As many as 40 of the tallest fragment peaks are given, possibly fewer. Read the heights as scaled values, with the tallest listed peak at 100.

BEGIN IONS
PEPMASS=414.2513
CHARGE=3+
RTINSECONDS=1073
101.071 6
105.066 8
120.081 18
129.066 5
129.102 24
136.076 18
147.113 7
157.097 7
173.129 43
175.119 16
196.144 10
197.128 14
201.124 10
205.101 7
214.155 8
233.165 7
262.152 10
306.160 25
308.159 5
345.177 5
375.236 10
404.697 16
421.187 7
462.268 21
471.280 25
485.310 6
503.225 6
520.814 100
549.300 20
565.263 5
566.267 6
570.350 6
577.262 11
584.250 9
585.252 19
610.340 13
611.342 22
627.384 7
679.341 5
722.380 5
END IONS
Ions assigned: 520.814 (y9(2+)); 173.129 (a2); 471.280 (y8(2+)); 129.102 (int VG-CO); 175.119 (y1); 201.124 (b2); 157.097 (int VG); 627.384 (y5); 570.350 (y10(2+))
Leading candidate: TVVGTRPEIIR (very high, 99%)
Explained intensity: 42%; Cleavages seen: 5 of 10; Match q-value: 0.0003; Source protein: UDP-N-acetylglucosamine 2-epimerase (Celly_2636, F0R9V8); Protein positions: 8-18; Protein's organism: Cellulophaga lytica; Observed mass: 1239.732 Da; Cleavage: one end was not made by the enzyme; Residues the ladder does not order: G4-R6, P7-I10

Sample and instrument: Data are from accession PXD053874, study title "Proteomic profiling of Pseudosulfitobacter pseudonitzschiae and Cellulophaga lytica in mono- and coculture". Species in the dataset: Cellulophaga lytica and Pseudosulfitobacter pseudonitzschiae. Cells harvested from RMAR agar plates, lysed in SDS/DTT buffer by sonication, digested using protein aggregation capture on microparticles; nano-LC (nLC1000) Orbitrap Exploris 480 data-dependent MS/MS, label-free quantification with MaxQuant. Peptides were produced with trypsin as the protease. Measured on Orbitrap Exploris 480 (HCD).